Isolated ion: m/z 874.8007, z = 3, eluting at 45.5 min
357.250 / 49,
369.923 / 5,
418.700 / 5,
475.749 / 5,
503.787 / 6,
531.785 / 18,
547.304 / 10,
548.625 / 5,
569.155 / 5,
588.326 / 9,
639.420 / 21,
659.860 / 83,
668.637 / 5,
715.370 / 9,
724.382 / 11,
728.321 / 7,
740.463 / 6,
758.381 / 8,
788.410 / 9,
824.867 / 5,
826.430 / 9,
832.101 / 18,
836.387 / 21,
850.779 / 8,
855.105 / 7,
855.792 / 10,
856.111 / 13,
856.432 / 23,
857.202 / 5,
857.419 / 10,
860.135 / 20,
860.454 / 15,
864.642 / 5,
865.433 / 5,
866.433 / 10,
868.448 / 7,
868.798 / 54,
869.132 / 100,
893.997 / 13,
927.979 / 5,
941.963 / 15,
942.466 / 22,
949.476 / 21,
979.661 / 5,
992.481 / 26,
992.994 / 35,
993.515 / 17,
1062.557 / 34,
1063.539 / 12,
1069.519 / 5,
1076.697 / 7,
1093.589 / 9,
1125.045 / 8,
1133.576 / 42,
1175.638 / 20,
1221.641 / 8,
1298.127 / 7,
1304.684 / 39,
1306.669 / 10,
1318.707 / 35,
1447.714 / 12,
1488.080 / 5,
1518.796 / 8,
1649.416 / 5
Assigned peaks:
357.250 → y3 +PLK
639.420 → y6 +PGK
740.463 → y7 +T
503.787 → y9++ +HE
1093.589 → y10 +S
547.304 → y10++
1221.641 → y11 +Q
1318.707 → y12 +P
659.860 → y12++
724.382 → y13++ +E
893.997 → y16++ +LLI
836.387 → b7
418.700 → b7++
949.476 → b8 +L
1062.557 → b9 +L
531.785 → b9++
1175.638 → b10 +I
588.326 → b10++
1304.684 → b11 +E
941.963 → b16++
992.481 → b17++ +T
1069.519 → b19++ +PG
1133.576 → b20++ +K
715.370 → y13-H2O++
868.448 → b15-H2O++
1125.045 → b20-NH3++
868.798 → precursor-H2O+++
869.132 → precursor-NH3+++
942.466 → b16++ M+1
Best candidate: RLNSSYDLLIEPQSHETPGKPLK
Match probability: 99%
Modified residues: none
Source protein: Pre-mRNA-splicing factor ATP-dependent RNA helicase-like protein cdc28 (cdc28, Q10752)
Protein positions: 92-114
Organism: Schizosaccharomyces pombe
Peptide ends: one end was not made by the enzyme
Stretches of unproven order: R1-D7, H15-E16, P18-G19, P21-K23

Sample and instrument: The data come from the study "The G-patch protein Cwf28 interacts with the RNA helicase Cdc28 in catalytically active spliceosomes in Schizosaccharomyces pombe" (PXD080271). Species sampled: Schizosaccharomyces pombe. Conditions of this sample: strain: h- cwf28-TAP::KanMX4; genotype: Cwf28 C-terminally TAP-tagged; material: tandem affinity purification eluate from cells; treatment: bait: Cwf28-TAP; medium: YE + 5S, 32 °C; extract: tandem affinity purification, tryptic digest. enzyme=trypsin. Mass spectrometer: LTQ Orbitrap Elite. Fragmentation method: HCD.